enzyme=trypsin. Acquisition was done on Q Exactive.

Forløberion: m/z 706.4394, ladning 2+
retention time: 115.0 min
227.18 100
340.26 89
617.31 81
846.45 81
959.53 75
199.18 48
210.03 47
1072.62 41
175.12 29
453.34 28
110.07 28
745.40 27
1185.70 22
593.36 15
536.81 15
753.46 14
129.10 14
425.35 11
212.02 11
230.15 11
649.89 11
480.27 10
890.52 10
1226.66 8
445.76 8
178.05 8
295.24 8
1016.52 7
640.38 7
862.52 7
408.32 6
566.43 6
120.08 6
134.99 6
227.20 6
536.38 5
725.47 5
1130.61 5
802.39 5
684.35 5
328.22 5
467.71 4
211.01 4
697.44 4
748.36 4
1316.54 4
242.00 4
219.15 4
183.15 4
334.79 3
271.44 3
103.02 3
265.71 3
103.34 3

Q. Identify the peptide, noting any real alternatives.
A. LLLLLTKPVMDR - 99%

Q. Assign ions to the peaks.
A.
227.18 b_2
340.26 b_3
617.31 y_5
846.45 y_7
959.53 y_8
199.18 a_2
1072.62 y_9
175.12 y_1
453.34 b_4
745.40 y_6
1185.70 y_10
593.36 y_10 2+
536.81 y_9 2+
425.35 a_4
230.15 int(TK)
649.89 y_11 2+
480.27 y_8 2+
566.43 b_5
328.22 int(LLT)

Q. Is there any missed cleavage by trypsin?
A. Zero.

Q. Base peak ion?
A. m/z 227.18 corresponds to b_2, i.e. the first 2 residues (LL), charge 1+.